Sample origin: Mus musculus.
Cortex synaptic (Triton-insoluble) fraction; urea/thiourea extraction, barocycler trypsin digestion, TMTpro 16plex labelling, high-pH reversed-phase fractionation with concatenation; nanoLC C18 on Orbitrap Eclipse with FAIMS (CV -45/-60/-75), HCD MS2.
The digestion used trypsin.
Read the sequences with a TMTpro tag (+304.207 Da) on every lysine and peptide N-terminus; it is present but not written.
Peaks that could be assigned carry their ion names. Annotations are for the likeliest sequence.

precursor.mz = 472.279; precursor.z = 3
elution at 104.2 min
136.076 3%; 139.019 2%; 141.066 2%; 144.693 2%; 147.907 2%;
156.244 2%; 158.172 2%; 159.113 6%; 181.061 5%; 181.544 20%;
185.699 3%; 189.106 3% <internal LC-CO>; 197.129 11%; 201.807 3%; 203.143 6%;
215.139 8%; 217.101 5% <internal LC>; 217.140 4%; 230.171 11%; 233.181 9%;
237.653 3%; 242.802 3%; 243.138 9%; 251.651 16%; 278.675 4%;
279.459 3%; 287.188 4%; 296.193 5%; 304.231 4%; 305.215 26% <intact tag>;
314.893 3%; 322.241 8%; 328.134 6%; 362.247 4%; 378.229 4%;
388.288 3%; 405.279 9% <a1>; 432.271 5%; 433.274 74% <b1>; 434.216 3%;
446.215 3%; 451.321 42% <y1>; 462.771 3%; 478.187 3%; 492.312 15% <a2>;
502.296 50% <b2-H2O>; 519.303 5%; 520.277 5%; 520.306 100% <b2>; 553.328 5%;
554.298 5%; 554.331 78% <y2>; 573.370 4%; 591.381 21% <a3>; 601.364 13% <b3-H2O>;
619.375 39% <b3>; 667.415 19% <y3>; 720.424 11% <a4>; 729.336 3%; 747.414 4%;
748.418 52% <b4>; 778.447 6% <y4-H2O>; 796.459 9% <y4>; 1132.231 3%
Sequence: QSVELCK (secure)
Mods: only the fixed ones
Elemental formula: C49[13C]14H109N11[15N]4O18S
Share of listed intensity explained: 72%
Backbone bonds with an ion: 6 of 6
Precursor neutral mass: 1413.815 Da